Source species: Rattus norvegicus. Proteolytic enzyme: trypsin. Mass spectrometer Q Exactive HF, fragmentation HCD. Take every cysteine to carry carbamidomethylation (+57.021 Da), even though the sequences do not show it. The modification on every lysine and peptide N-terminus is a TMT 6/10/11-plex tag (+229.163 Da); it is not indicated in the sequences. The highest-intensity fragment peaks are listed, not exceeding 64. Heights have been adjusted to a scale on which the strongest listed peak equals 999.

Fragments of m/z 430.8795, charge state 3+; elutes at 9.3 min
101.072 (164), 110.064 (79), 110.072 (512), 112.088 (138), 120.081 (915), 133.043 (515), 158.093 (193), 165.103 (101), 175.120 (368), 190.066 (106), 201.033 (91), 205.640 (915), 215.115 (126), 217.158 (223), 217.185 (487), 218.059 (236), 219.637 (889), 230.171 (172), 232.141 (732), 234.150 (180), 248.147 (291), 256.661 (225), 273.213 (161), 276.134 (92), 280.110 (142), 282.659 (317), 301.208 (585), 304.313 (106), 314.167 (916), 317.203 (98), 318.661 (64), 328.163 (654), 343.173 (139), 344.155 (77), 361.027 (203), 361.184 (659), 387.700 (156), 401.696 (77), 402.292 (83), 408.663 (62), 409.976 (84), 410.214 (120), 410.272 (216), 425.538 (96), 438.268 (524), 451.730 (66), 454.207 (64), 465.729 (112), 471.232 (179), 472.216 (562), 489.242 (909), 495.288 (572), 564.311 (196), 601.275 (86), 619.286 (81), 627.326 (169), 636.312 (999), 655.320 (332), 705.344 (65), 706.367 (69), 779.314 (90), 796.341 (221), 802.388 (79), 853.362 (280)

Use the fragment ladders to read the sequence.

A neutral mass of 1289.617 Da follows from the precursor at m/z 430.8795 with charge 3+.

y series, reading in from the C-terminus, initial value water plus a proton (19.018):
y1 175.120: +156.102 = R
y2 232.141: +57.021 = G
y3 361.184: +129.043 = E
y4 489.242: +128.058 = Q
y5 636.312: +147.070 = F
y6 796.341: +160.029 = C(+57.02)
y7 853.362: +57.021 = G
What remains between the final y ion and the whole peptide (MH+)? 437.26 = a gap, perhaps A + H, after taking off the terminal +229.16

b ions read from the N-terminal end; the starting point is a proton (1.007):
b1 301.208: +300.201 = A with the terminal +229.16
b2 438.268: +137.060 = H
b3 495.288: +57.020 = G
b4 655.320: +160.032 = C(+57.02)
b5 802.388: +147.068 = F

Matched peptide: AHGCFQEGR. Calculated mass: 1289.614 Da.

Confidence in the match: 99%
Assignments: {"y1": 175.120, "y2": 232.141, "y3": 361.184, "y4": 489.242, "y5": 636.312, "y5^2": 318.661, "y6": 796.341, "y7": 853.362, "b1": 301.208, "b2": 438.268, "b2^2": 219.637, "b3": 495.288, "b3^2": 248.147, "b4": 655.320, "b4^2": 328.163, "b5": 802.388, "b5^2": 401.696, "b6^2": 465.729, "y1-NH3": 158.093, "y2-NH3": 215.115, "y3-H2O": 343.173, "y3-NH3": 344.155, "y4-H2O": 471.232, "y4-NH3": 472.216, "y5-NH3": 619.286, "y6-NH3": 779.314, "a1": 273.213, "a2": 410.272, "a4": 627.326, "internal-GC-CO": 190.066, "internal-GC": 218.059, "internal-FQ": 276.134, "imm Q": 101.072, "imm H": 110.072, "imm R-NH3": 112.088, "imm F": 120.081, "imm C(cam)": 133.043, "tag ion": 230.171}